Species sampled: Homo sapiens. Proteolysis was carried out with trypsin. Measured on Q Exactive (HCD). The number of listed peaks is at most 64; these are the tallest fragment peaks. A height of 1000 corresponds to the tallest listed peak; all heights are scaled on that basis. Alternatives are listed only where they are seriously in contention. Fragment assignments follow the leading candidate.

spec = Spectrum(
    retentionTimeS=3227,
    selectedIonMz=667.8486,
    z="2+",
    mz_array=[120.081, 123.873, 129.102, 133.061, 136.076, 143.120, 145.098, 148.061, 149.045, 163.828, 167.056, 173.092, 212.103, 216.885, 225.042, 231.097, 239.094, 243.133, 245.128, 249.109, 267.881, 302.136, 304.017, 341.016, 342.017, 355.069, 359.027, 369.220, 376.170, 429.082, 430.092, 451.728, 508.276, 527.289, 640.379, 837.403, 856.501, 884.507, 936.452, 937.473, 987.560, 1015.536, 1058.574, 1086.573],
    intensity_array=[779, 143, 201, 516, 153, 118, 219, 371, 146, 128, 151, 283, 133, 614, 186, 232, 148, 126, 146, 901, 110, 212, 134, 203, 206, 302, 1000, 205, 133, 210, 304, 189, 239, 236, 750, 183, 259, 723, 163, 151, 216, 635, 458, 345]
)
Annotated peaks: 148.061 y1, 249.109 y2, 527.289 b4, 640.379 b5, 369.220 b6 2+, 884.507 b7, 1015.536 b8, 508.276 b8 2+, 1086.573 b9, 231.097 y2-H2O, 302.136 y3-H2O, 856.501 a7, 145.098 AT-CO internal, 173.092 AT internal, 243.133 EL internal, 245.128 PF internal, 376.170 PFM internal, 120.081 immonium F
Candidates:
#1 IRQELPFMATE (99%)
Formula: C59H95N15O18S
Monoisotopic mass: 1333.6700 Da
Mass error: +9.5 ppm
Matched intensity: 51%
Cleavages seen: 7 of 10
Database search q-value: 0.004
Protein's organism: Homo sapiens
Measured neutral mass: 1333.683 Da
Order not fixed by the main ion series: I1-E4